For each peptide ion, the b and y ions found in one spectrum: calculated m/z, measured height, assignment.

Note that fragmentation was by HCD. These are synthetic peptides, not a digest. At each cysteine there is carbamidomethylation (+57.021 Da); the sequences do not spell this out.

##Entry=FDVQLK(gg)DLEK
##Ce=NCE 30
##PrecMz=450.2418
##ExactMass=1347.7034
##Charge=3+
# M/Z;norm. int.;assignment
147.113;0.63;y1
263.103;0.85;b2
276.155;0.30;y2
362.171;0.23;b3
373.706;0.06;y5 2+
389.239;0.40;y3
430.248;0.13;y6 2+
490.230;0.17;b4
494.277;0.07;y7 2+
504.266;1.00;y4
543.811;0.06;y8 2+
603.314;0.09;b5
746.404;0.56;y5
859.488;0.61;y6
END

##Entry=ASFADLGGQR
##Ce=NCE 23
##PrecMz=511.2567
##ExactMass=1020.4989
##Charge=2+
# M/Z;norm. int.;assignment
159.076;0.19;b2
175.119;0.04;y1
303.178;0.02;y2
306.145;0.22;b3
360.199;0.16;y3
377.182;0.23;b4
417.220;0.86;y4
432.222;0.95;y8 2+
475.738;0.19;y9 2+
492.209;0.20;b5
530.305;0.41;y5
605.293;0.16;b6
645.331;1.00;y6
662.314;0.05;b7
716.369;0.94;y7
847.394;0.02;b9
863.437;0.41;y8
950.469;0.04;y9
END

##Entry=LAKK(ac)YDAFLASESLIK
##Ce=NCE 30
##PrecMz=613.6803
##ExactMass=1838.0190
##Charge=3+
# M/Z;norm. int.;assignment
147.113;0.06;y1
185.128;0.08;b2
260.197;0.07;y2
373.281;0.03;y3
374.216;0.02;y7 2+
381.213;0.05;b6 2+
416.732;0.06;b7 2+
430.758;0.02;y8 2+
460.313;0.09;y4
483.329;0.03;b4
490.266;0.10;b8 2+
546.808;0.03;b9 2+
589.356;0.09;y5
646.392;0.04;b5
676.388;0.50;y6
747.425;1.00;y7
761.419;0.08;b6
827.956;0.03;y14 2+
832.456;0.22;b7
860.509;0.39;y8
863.475;0.03;y15 2+
979.525;0.34;b8
1007.577;0.07;y9
1078.614;0.01;y10
1092.609;0.02;b9
END

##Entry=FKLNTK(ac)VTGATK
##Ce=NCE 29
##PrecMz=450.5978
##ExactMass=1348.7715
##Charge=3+
# M/Z;norm. int.;assignment
147.113;0.12;y1
239.137;0.07;y5 2+
248.160;0.24;y2
276.171;0.13;b2
288.671;0.02;y6 2+
319.198;0.09;y3
373.724;0.04;y7 2+
376.219;0.38;y4
387.729;0.05;b6 2+
389.255;0.08;b3
424.248;0.04;y8 2+
477.267;1.00;y5
481.269;0.04;y9 2+
503.298;0.07;b4
576.335;0.83;y6
601.859;0.14;y11 2+
604.345;0.17;b5
746.441;0.08;y7
774.451;0.17;b6
847.488;0.04;y8
873.519;0.03;b7
961.531;0.02;y9
END

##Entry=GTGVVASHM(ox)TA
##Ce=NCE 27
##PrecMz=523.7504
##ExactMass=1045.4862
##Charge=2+
# M/Z;norm. int.;assignment
159.076;0.25;b2
191.103;0.06;y2
216.098;0.11;b3
315.166;0.44;b4
338.138;0.07;y3
366.671;0.09;y7 2+
414.235;0.18;b5
475.197;0.10;y4
479.227;0.14;b10 2+
562.229;0.27;y5
633.266;0.62;y6
732.334;1.00;y7
888.424;0.21;y9
END

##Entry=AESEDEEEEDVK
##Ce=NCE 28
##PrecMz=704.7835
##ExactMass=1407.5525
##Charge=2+
# M/Z;norm. int.;assignment
147.113;0.17;y1
201.087;1.00;b2
246.181;0.23;y2
288.119;0.20;b3
361.208;0.14;y3
417.162;0.05;b4
490.251;0.14;y4
496.706;0.01;y8 2+
532.189;0.05;b5
561.228;0.02;y9 2+
604.744;0.18;y10 2+
619.293;0.19;y5
661.231;0.02;b6
669.265;0.03;y11 2+
748.336;0.23;y6
790.274;0.02;b7
877.379;0.19;y7
919.316;0.01;b8
992.405;0.53;y8
1121.448;0.18;y9
1163.386;0.02;b10
1208.480;0.82;y10
1337.523;0.01;y11
END

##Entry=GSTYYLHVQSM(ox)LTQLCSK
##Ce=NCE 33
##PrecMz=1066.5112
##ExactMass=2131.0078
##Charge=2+
# M/Z;norm. int.;assignment
147.113;0.07;y1
234.145;0.38;y2
394.175;1.00;y3
409.172;0.14;b4
507.260;0.58;y4
572.235;0.12;b5
635.318;0.22;y5
685.319;0.12;b6
724.355;0.26;y12 2+
736.366;0.34;y6
780.897;0.05;y13 2+
813.385;0.04;b14 2+
822.378;0.74;b7
849.450;0.17;y7
862.429;0.06;y14 2+
869.927;0.04;b15 2+
921.446;0.61;b8
996.485;0.10;y8
1049.505;0.35;b9
1083.517;0.19;y9
1136.537;0.05;b10
1211.576;0.31;y10
1283.573;0.05;b11
1310.644;0.28;y11
1396.657;0.05;b12
1447.703;0.23;y12
1497.704;0.06;b13
END

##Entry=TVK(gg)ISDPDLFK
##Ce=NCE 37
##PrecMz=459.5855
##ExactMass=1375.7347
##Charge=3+
# M/Z;norm. int.;assignment
147.113;0.30;y1
201.123;0.30;b2
204.136;0.01;y3 2+
222.134;0.04;b3 2+
294.181;0.52;y2
310.176;0.28;y5 2+
322.192;0.03;b5 2+
407.265;0.30;y3
428.232;0.01;b7 2+
443.261;0.33;b3
522.292;0.32;y4
556.345;0.02;b4
619.345;1.00;y5
734.372;0.06;y6
821.404;0.24;y7
934.488;0.07;y8
END

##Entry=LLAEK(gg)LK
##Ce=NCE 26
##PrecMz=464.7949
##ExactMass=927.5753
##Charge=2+
# M/Z;norm. int.;assignment
147.113;0.02;y1
227.175;0.25;b2
260.197;0.02;y2
298.213;0.03;b3
351.711;0.02;y5 2+
408.253;0.05;y6 2+
502.335;0.06;y3
631.377;0.12;y4
669.393;0.01;b5
702.414;1.00;y5
815.499;0.17;y6
END

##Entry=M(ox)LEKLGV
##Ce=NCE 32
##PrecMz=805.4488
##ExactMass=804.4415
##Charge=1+
# M/Z;norm. int.;assignment
261.127;0.76;b2
288.192;0.04;y3
390.169;1.00;b3
416.287;0.56;y4
518.264;0.33;b4
545.329;0.25;y5
631.348;0.76;b5
658.413;0.04;y6
688.370;0.16;b6
END

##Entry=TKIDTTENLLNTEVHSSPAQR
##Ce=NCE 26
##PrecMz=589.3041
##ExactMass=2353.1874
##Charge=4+
# M/Z;norm. int.;assignment
175.119;0.04;y1
230.150;0.06;b2
236.137;0.01;y4 2+
391.699;0.05;y7 2+
395.203;0.02;b7 2+
441.233;0.05;y8 2+
446.897;0.04;y12 3+
452.225;0.06;b8 2+
458.261;0.02;b4
471.267;0.05;y4
484.592;0.01;y13 3+
505.754;0.05;y9 2+
508.767;0.06;b9 2+
556.278;0.13;y10 2+
558.299;0.05;y5
559.309;0.06;b5
613.300;1.00;y11 2+
645.331;0.11;y6
660.356;0.05;b6
669.842;0.77;y12 2+
726.384;0.10;y13 2+
737.375;0.01;b13 2+
782.390;0.12;y7
783.405;0.18;y14 2+
789.399;0.08;b7
847.926;0.03;y15 2+
881.459;0.04;y8
903.442;0.25;b8
1006.488;0.06;y18 2+
1016.526;0.15;b9
1129.610;0.01;b10
END